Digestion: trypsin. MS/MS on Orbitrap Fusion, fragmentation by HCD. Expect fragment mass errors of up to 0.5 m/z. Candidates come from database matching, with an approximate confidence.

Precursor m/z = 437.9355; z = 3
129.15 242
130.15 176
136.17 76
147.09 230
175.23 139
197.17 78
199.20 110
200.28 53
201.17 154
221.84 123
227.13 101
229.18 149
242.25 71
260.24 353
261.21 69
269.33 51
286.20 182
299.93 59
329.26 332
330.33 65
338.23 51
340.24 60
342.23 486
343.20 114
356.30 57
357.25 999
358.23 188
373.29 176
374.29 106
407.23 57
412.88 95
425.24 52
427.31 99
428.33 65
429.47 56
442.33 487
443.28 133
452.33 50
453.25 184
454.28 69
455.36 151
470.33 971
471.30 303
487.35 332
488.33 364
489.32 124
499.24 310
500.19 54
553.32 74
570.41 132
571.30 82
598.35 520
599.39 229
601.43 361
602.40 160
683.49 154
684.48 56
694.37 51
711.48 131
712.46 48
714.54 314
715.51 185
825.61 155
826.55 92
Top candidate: REAIQLLDILK
Estimated confidence: 99%
Chemical formula: C59H106N16O17 | Monoisotopic mass: 1310.7922 Da | Cleavages seen: 8 of 10 | Order not shown by the fragments: R1-E2, I4-Q5
Peak annotations: {"y1": 147.09, "y2": 260.24, "y3": 373.29, "y4": 488.33, "y5": 601.43, "y6": 714.54, "b2": 286.20, "b3": 357.25, "b5": 598.35, "b5(2+)": 299.93, "b6": 711.48, "y2-18": 242.25, "b3-17": 340.24, "b4-18": 452.33, "b4-17": 453.25, "a3": 329.26, "a4": 442.33, "a1 or y1-18": 129.15, "b7(2+) or y7-18(2+)": 412.88, "b4 or b8(2+)": 470.33, "b3+i": 358.23, "b4-17+i": 454.28, "y4+i": 489.32, "b5+i": 599.39, "y5+i": 602.40, "b6+i": 712.46, "y6+i": 715.51}